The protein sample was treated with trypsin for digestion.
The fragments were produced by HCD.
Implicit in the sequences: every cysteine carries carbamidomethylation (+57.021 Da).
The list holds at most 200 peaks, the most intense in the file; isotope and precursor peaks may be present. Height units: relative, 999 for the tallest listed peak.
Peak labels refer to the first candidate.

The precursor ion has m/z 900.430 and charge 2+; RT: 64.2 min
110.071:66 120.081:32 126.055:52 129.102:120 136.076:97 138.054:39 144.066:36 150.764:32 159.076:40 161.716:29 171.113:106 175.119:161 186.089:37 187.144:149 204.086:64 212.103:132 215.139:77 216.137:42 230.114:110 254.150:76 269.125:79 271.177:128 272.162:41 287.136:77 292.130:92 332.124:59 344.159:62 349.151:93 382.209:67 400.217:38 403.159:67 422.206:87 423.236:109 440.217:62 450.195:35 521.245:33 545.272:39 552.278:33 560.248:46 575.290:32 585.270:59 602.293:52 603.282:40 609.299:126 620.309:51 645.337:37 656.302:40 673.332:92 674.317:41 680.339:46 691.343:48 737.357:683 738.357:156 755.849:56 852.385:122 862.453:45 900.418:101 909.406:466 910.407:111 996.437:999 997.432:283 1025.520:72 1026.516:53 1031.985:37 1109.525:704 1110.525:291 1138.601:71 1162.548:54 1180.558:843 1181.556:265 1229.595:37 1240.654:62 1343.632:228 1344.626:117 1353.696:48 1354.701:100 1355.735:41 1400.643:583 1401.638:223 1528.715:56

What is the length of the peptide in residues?
It has 18 residues.

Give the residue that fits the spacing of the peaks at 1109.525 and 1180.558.
Gap of 71.033 observed, consistent with residue mass 71.037 for alanine (A).

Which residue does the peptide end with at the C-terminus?
R (arginine).

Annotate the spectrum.
y1 +R 175.119, y3 +TF 423.236, y4 +E 552.278, y5 +G 609.299, y6 +A 680.339, y7 +G 737.357, y8 +D 852.385, y9 +G 909.406, y10 +S 996.437, y11 +L 1109.525, y12 +A 1180.558, y13 +Y 1343.632, y14 +G 1400.643, y15 +Q 1528.715, b2 +LG 171.113, b3 +T 272.162, b4 +Q 400.217, b6 +GY 620.309, b7 +A 691.343, y12-H2O 1162.548, y15-H2O^2+ 755.849, b3-H2O 254.150, b4-H2O 382.209, b5-NH3 440.217, b6-H2O 602.293, b6-NH3 603.282, b7-H2O 673.332, b7-NH3 674.317, int(GT) 159.076, int(QG) 186.089, int(TQ-H2O) 212.103, int(TQ) 230.114, int(GTQ-H2O) 269.125, int(GTQ) 287.136, int(GYA) 292.130, int(GTQG) 344.159, int(QGY) 349.151, Imm-F 120.081, Imm-Y 136.076, y7 isotope 738.357, y9 isotope 910.407, y10 isotope 997.432, y11 isotope 1110.525, y12 isotope 1181.556, y13 isotope 1344.626, y14 isotope 1401.638

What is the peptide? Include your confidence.
LGTQGYALSGDGAGETFR - firm, 99%

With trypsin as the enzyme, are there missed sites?
No, none.

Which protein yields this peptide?
Protocadherin-16 (DCHS1, Q96JQ0), residues 175 to 192.